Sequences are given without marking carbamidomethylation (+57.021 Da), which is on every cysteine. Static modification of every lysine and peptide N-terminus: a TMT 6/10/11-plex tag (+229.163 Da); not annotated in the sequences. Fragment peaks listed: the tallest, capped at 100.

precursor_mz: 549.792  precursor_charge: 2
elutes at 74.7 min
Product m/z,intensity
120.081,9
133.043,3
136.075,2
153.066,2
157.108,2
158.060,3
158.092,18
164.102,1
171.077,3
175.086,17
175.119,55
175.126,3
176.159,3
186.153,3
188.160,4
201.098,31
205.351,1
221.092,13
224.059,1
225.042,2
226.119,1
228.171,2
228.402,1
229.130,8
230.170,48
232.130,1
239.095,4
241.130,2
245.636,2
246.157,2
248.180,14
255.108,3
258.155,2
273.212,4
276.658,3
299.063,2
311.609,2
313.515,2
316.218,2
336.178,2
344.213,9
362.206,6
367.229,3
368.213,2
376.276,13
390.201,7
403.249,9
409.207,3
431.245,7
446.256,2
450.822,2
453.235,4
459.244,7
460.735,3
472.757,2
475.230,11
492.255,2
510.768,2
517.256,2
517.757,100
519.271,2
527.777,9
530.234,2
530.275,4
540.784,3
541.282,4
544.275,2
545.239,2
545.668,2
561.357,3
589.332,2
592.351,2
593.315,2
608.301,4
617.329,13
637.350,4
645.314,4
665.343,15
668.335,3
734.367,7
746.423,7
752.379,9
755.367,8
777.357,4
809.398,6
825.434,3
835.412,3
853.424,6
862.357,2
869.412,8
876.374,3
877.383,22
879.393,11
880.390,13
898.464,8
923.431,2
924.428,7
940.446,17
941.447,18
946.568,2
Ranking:
  NSSFSTAR: 0.98
PTMs: only the fixed ones | Theoretical neutral mass: 1097.5668 Da | Intensity explained: 32% | Protein: SH3 and PX domain-containing protein 2A (SH3PXD2A, Q5TCZ1) | Taxon: Homo sapiens
Assignments: 175.119 [y1] | 246.157 [y2] | 668.335 [y6] | 755.367 [y7] | 344.213 [b1] | 431.245 [b2] | 665.343 [b4] | 752.379 [b5] | 853.424 [b6] | 157.108 [y1-H2O] | 158.092 [y1-NH3] | 229.130 [y2-NH3] | 734.367 [b5-H2O] | 835.412 [b6-H2O] | 316.218 [a1] | 403.249 [a2] | 637.350 [a4] | 825.434 [a6] | 540.784 [precursor-H2O²⁺] | 541.282 [precursor-NH3²⁺] | 120.081 [imm. F] | 230.170 [tag ion]

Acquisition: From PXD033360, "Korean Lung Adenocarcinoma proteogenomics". Species: Homo sapiens. Proteins were proteolysed with trypsin. Measured on Q Exactive (HCD).